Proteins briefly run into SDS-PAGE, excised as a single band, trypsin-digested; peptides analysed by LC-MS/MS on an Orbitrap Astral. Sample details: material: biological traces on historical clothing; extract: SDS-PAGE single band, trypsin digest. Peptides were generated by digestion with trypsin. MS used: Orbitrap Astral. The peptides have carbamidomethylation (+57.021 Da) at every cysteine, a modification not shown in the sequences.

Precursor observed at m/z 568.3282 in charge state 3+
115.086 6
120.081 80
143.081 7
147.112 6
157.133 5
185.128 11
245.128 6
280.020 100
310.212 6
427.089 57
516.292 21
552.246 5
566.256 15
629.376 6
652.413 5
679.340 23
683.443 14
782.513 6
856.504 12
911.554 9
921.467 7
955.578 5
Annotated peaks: {"147.112": "y1+", "683.443": "y6+", "782.513": "y7+", "911.554": "y8+", "566.256": "b5+", "679.340": "b6+", "921.467": "b8+", "652.413": "y12-H2O++", "310.212": "internal PLV"}
Matches:
  EHDLALLEVNPLVIK 90%
Modifications: none
Chemical formula: C78H131N19O23
Calculated monoisotopic mass: 1701.9665 Da
Cleavages seen: 6 of 14
Residues whose order the peaks leave open: E1-A5, N10-I14